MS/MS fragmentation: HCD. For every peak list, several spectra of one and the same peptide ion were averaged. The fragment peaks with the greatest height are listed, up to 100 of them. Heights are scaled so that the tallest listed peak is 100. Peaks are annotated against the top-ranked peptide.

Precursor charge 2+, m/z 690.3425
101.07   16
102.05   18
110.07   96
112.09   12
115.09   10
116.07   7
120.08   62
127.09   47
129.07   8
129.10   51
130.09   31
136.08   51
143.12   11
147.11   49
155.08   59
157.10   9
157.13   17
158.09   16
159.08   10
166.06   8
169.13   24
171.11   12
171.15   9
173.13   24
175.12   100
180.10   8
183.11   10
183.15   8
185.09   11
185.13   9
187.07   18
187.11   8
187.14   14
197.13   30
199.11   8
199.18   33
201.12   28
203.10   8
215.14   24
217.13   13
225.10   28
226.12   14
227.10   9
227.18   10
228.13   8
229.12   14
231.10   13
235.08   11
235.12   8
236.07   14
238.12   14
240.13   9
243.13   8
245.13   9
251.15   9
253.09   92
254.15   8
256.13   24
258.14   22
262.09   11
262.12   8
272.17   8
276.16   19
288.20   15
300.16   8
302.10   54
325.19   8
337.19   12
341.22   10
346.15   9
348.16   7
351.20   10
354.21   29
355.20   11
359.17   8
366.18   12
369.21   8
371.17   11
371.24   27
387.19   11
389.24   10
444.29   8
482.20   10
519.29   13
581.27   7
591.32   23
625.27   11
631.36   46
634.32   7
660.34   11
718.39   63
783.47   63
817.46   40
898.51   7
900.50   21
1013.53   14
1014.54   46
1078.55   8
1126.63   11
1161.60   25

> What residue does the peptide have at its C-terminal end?
Arginine [R].

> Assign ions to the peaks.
{"112.09": "Imm-R-NH3", "120.08": "Imm-F", "127.09": "a2", "136.08": "Imm-Y", "155.08": "b2", "158.09": "y1-NH3", "175.12": "y1", "354.21": "y3-NH3", "359.17": "internal PFN", "371.24": "y3", "631.36": "y5", "718.39": "y6", "817.46": "y7", "900.50": "y8-CH4SO", "1014.54": "y9-CH4SO", "1161.60": "y10-CH4SO"}

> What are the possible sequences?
{"GPFNM(ox)VSPYPVR": "99%"}

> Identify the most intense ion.
m/z 175.12: y1, the last residue (R), charge 1+.

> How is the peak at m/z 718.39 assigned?
m/z 718.39: y6, the last 6 residues (SPYPVR), charge 1+.